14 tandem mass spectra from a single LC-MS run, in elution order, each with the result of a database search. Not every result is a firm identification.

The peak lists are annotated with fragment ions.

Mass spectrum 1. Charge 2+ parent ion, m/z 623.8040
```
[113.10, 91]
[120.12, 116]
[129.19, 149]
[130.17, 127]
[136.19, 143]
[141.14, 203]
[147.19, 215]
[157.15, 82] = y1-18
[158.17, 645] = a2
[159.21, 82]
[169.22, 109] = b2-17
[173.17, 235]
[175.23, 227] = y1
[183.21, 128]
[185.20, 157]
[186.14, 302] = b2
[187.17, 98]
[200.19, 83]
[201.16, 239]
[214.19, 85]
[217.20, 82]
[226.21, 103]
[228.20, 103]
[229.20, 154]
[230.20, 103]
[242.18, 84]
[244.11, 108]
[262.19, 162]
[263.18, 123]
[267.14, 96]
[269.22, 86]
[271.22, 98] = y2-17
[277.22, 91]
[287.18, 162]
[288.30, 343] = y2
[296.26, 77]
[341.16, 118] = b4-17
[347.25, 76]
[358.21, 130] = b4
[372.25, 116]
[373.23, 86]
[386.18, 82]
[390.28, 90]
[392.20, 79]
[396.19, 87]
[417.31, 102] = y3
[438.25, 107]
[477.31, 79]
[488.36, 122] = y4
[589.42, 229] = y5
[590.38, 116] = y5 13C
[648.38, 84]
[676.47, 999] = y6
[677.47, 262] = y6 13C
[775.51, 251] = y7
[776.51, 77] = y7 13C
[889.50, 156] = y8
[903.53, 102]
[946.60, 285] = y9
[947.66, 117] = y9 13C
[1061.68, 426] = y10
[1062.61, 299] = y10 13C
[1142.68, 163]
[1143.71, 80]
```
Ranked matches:
1. NAN[Deamidated]GNVSTAELR, 0.95

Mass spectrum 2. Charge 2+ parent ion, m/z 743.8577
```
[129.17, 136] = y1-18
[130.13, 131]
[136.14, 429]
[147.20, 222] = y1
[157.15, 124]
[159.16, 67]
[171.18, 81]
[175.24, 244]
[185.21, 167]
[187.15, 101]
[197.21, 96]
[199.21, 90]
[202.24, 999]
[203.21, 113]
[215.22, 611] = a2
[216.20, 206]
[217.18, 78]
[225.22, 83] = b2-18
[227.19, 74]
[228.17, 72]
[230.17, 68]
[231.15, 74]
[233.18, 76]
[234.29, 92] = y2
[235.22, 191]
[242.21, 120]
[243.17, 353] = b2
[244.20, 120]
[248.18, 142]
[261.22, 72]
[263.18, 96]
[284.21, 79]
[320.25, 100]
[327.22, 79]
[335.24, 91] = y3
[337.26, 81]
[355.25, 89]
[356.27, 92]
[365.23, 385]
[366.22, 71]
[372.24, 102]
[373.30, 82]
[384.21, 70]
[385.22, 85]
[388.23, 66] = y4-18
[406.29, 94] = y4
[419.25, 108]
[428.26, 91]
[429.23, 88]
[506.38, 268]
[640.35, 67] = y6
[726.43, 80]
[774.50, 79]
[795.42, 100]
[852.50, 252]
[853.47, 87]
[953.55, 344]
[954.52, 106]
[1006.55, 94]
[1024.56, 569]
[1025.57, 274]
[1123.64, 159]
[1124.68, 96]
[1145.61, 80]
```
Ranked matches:
1. EIVSNTSDSFATSK selected as M+1, 0.99

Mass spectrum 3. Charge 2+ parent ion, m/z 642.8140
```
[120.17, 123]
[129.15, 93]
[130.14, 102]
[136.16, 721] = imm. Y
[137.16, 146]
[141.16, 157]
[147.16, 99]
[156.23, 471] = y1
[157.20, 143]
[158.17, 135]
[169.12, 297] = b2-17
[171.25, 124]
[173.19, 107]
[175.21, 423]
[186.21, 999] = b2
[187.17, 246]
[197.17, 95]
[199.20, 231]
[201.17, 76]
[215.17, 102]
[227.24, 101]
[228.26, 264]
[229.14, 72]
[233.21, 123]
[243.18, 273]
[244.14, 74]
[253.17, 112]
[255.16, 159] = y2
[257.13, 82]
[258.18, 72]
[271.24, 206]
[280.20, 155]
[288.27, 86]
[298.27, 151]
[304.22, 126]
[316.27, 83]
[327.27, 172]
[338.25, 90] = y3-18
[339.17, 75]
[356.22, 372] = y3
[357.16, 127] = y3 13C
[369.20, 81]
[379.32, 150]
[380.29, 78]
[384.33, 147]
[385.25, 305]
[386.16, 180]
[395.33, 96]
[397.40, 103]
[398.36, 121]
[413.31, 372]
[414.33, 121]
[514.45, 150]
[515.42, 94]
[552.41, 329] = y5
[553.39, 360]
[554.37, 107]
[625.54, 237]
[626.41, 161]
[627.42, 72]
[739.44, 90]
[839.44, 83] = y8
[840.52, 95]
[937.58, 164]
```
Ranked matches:
1. ANYPTADPVTVH, 0.99

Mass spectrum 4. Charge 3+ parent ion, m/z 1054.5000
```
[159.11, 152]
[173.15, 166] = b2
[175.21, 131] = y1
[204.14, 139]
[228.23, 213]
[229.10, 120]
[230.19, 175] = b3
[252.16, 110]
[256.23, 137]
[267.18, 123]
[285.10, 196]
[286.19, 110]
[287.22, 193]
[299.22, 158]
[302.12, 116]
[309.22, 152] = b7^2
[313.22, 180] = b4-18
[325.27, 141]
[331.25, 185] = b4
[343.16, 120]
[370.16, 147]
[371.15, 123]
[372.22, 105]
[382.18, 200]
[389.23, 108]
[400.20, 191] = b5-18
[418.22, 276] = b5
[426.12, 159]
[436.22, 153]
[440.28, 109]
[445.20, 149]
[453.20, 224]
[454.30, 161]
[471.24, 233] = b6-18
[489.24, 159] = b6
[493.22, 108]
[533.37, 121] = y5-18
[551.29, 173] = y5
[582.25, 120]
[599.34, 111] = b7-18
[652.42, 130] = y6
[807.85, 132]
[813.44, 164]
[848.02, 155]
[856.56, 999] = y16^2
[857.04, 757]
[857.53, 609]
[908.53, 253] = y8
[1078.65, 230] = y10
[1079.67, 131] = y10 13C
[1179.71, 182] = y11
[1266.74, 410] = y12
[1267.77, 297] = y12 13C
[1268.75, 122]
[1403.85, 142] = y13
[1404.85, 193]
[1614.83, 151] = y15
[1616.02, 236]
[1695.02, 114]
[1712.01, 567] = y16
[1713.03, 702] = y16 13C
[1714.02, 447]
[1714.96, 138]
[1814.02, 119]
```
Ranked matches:
1. GDGTSAQSAETSIAATPPNHSTGIQQTSSTTR selected as M+2, 0.90

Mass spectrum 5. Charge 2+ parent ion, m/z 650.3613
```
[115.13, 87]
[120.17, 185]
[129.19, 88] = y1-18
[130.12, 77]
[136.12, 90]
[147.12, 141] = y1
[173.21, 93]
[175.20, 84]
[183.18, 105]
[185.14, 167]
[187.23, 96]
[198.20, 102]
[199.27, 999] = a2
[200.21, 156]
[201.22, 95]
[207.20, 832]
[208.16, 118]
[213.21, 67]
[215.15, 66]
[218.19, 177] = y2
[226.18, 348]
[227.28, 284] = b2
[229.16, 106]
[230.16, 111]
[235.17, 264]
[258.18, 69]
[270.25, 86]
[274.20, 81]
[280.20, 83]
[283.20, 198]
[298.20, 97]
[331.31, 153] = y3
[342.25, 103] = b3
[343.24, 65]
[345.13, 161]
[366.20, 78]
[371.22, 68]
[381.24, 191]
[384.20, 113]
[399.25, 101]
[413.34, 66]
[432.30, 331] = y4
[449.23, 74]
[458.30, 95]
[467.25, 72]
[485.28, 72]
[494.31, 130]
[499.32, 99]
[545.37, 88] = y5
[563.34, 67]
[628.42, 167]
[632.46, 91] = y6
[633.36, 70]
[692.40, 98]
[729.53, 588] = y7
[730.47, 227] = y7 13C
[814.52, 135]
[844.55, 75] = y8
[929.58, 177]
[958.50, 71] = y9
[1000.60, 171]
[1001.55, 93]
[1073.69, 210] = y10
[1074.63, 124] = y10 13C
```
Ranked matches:
1. LLDNDPSITLAK, 0.99

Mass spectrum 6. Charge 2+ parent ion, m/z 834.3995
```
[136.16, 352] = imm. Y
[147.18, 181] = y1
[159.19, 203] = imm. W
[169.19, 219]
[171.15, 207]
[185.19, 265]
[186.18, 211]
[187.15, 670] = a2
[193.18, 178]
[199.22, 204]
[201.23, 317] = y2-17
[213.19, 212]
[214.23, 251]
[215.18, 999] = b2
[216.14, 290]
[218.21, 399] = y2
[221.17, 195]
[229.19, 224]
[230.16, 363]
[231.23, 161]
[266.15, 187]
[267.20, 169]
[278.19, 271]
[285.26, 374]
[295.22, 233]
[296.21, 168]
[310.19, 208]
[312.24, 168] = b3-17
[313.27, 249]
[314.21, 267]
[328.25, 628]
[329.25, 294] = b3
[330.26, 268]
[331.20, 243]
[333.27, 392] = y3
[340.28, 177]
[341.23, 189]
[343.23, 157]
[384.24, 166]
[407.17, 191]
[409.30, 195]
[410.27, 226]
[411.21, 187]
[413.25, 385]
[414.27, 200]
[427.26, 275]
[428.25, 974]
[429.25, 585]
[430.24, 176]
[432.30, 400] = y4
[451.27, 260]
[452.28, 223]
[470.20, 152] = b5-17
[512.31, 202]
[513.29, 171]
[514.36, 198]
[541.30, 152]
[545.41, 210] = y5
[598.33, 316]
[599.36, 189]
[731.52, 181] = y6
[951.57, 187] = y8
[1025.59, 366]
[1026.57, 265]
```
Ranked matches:
1. VN[Deamidated]NGTTEGYWIVDAK, 0.45
2. VNN[Deamidated]GTTEGYWIVDAK, 0.40

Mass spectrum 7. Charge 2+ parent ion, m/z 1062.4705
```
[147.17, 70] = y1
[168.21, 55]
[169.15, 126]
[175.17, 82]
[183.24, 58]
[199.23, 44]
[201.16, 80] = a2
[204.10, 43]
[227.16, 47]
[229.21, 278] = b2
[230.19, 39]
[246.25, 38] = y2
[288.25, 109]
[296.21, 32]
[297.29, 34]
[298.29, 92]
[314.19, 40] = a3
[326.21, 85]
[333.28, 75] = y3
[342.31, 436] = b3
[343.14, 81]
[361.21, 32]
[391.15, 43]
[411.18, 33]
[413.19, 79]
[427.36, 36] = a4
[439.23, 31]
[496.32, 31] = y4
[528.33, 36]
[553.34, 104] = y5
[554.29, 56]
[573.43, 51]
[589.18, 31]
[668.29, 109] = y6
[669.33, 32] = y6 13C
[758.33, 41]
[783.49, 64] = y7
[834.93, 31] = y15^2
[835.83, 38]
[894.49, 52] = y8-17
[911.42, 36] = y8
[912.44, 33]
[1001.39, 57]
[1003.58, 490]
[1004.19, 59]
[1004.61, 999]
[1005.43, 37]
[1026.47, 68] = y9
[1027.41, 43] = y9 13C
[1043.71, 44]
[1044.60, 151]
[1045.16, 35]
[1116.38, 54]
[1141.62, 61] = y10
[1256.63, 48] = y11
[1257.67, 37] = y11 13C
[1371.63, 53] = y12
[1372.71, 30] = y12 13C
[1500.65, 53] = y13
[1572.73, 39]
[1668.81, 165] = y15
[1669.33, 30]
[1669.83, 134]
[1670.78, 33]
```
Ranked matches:
1. IDILPAEDDDDQDDGYSVK selected as M+1, 0.99

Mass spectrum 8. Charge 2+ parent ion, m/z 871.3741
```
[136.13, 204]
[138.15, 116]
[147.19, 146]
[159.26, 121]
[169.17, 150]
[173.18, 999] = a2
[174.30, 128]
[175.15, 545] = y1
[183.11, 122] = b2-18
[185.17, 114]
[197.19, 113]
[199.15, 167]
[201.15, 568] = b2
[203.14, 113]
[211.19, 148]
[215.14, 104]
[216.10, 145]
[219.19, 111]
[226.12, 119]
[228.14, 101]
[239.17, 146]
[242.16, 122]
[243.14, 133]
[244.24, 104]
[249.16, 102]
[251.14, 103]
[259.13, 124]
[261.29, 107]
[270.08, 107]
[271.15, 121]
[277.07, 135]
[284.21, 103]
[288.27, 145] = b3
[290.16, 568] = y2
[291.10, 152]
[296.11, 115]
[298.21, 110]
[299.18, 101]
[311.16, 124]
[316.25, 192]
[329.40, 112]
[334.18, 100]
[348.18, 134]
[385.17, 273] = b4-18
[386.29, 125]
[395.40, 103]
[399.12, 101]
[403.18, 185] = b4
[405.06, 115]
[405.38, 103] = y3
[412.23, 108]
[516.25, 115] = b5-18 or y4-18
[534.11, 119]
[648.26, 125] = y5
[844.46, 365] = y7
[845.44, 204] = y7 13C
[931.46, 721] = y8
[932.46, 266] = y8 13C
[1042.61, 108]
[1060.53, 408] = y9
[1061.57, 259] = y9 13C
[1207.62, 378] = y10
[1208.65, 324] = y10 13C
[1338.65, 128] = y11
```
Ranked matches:
1. SLSDMFESPVNEDDR selected as M+1, 0.99

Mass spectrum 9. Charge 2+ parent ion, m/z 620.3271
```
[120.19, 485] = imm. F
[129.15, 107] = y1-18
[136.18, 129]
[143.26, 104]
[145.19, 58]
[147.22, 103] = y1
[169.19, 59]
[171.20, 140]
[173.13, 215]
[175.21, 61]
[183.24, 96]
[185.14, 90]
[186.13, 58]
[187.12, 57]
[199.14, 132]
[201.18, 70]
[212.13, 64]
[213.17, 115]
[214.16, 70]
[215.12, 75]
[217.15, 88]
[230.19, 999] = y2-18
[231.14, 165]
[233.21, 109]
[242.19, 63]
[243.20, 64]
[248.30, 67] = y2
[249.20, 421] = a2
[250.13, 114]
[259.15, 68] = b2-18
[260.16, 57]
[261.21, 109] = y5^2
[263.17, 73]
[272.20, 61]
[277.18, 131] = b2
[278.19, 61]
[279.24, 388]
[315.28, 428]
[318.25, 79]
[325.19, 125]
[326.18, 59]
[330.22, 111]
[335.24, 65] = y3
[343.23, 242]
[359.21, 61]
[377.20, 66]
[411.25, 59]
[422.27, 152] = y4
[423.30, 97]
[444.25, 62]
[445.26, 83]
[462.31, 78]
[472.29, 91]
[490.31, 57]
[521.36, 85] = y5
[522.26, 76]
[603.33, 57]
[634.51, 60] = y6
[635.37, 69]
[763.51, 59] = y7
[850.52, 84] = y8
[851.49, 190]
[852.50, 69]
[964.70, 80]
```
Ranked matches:
1. EFLSEIVSSTK, 0.99

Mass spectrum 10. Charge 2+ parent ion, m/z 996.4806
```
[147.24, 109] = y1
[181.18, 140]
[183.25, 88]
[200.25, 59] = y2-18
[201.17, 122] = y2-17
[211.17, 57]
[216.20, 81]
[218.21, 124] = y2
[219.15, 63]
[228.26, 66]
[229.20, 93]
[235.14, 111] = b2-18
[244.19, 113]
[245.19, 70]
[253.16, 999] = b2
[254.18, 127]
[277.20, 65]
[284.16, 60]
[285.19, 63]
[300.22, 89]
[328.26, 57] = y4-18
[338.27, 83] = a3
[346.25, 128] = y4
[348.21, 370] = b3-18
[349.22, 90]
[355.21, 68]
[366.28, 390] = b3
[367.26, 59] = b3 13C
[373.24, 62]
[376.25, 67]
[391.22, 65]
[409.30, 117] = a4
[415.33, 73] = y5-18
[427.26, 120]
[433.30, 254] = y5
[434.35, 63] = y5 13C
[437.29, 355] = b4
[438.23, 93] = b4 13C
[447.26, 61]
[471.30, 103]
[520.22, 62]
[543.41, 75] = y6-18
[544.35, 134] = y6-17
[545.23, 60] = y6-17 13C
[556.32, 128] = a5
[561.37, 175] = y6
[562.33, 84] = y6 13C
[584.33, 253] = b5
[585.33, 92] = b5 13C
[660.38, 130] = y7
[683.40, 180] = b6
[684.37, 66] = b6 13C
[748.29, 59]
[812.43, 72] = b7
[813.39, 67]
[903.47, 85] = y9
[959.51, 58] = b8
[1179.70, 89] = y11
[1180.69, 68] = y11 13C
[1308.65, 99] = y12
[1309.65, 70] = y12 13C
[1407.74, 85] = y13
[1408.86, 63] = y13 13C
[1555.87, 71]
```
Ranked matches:
1. HDIAFVEFENEVQSGAAK selected as M+1, 0.99

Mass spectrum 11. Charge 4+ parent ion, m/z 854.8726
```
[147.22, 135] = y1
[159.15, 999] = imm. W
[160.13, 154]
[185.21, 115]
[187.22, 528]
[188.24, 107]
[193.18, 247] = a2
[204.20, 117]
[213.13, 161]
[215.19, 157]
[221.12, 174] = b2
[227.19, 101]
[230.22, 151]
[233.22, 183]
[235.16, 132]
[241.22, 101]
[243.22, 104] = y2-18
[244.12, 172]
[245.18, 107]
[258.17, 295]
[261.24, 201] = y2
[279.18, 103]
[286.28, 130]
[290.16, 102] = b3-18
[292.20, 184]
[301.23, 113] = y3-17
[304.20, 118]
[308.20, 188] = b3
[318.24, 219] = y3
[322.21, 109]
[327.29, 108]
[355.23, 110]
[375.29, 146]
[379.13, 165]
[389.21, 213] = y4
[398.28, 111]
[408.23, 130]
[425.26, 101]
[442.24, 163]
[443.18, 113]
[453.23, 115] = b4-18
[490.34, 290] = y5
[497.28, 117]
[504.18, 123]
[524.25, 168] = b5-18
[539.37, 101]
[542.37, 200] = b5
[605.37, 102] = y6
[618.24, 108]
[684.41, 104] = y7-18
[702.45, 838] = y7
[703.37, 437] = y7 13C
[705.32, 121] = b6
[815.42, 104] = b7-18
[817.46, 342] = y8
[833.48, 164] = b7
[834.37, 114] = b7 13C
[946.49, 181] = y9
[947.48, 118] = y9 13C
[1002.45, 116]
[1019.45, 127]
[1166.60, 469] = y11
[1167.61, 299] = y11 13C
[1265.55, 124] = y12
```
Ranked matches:
1. YGSYAYQPYNENTGADGIWVGYEDPDTAGNK selected as M+1, 0.98

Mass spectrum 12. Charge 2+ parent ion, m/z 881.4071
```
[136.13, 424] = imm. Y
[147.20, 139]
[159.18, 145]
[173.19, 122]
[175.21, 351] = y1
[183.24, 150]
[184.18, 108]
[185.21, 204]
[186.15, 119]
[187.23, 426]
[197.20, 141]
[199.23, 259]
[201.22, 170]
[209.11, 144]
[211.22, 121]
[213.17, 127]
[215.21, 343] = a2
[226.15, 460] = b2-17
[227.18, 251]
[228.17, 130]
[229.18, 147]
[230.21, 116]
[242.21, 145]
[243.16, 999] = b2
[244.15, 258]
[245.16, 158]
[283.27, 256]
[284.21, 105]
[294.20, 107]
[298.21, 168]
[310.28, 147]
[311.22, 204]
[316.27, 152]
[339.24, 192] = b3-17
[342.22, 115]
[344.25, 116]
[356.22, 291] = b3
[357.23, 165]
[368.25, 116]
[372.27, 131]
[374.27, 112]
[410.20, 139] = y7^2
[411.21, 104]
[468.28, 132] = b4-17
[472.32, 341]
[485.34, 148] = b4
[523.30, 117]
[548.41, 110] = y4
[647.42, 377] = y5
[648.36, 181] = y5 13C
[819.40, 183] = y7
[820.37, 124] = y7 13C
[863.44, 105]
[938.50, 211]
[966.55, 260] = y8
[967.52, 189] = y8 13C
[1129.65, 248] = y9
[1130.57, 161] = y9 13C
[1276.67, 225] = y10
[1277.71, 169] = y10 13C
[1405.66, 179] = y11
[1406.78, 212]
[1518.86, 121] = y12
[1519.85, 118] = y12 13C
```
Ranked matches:
1. NQIEFYFGDVNMQR selected as M+1, 0.99

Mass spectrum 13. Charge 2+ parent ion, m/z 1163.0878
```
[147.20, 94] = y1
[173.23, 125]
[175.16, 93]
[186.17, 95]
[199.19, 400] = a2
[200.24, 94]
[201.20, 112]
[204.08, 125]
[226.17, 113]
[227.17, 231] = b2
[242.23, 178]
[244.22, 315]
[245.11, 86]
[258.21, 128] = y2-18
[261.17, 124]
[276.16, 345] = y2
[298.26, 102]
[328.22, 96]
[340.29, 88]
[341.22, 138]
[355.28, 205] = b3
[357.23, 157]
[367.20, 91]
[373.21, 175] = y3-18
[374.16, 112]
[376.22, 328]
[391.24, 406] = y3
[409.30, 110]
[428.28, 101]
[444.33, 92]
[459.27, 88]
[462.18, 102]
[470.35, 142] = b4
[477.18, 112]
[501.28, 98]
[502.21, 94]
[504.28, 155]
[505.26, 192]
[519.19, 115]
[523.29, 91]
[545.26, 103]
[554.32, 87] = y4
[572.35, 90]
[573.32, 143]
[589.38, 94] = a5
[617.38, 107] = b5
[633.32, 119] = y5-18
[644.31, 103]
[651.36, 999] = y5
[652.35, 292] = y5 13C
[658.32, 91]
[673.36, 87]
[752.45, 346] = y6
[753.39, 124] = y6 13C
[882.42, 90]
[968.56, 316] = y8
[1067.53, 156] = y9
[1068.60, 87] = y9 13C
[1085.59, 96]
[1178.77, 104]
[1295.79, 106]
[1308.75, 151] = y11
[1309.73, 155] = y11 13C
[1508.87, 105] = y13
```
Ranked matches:
1. LIQDFQATVLQVSETPYDEK selected as M+1, 0.99

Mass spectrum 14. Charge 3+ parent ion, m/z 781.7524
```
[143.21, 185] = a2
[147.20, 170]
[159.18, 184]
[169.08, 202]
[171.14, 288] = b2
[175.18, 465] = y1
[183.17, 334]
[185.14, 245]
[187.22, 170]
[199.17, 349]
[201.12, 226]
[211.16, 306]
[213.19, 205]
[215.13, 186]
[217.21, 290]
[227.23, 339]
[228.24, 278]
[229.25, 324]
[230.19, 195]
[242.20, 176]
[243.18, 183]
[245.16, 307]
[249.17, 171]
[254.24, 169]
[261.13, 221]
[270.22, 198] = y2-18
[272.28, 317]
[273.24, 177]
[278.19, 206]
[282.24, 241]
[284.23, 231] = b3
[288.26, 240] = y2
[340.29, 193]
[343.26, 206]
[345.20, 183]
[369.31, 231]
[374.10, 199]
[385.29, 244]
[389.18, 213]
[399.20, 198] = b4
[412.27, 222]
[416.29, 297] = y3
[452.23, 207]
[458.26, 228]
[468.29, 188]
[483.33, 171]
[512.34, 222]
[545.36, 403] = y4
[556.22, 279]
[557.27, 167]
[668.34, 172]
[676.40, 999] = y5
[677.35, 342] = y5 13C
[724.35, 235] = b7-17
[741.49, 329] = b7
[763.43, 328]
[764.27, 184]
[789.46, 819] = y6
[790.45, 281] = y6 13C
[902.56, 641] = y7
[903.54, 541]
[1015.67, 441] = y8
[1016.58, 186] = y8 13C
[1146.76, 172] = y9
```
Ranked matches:
1. AVLDNDLPLASSMIILMEQIR selected as M+1, 0.98

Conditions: Sample from Apis mellifera. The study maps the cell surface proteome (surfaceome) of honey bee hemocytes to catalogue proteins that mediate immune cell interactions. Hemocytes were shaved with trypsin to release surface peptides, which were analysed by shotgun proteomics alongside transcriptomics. Conditions of this sample: material: hemocytes; extract: cell-surface tryptic shaving peptides. The peptides result from digestion with trypsin. Tandem mass spectra were obtained on Orbitrap Exploris 240 by means of HCD fragmentation. Fragment tolerance: 0.5 m/z.